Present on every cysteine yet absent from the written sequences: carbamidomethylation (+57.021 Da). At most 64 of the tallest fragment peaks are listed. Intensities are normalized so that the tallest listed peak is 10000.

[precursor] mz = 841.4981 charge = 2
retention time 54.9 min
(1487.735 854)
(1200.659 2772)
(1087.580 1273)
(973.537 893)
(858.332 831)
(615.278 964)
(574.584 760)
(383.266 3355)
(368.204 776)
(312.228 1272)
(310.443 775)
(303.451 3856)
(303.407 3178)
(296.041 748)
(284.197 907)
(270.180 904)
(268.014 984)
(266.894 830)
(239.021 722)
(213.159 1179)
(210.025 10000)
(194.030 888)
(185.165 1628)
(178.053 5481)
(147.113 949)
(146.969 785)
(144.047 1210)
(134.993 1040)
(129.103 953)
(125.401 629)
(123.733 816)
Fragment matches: 129.103 y1-H2O, 147.113 y1, 185.165 a2, 213.159 b2, 270.180 int(VAV), 284.197 int(IVA), 312.228 b3, 383.266 b4, 973.537 y8, 1087.580 y9, 1200.659 y10
Rank 1: VIVAVLNKENENIVK
Reliability: firm, 99%
Close rivals: none close
Elemental formula: C75H132N20O23
Theoretical neutral mass: 1680.9774 Da
Mass error: +2.5 ppm
Intensity explained: 31%
Bonds covered: 7 of 14
Taxon: Drosophila virilis

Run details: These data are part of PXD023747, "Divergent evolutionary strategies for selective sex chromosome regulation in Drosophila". The sample was sourced from Drosophila virilis. Recorded for this sample: treatment: FLAG-only control pull-down; extract: anti-FLAG affinity purification, on-bead tryptic digest. Protease: trypsin. Precursors were fragmented using HCD; instrument: Q Exactive HF.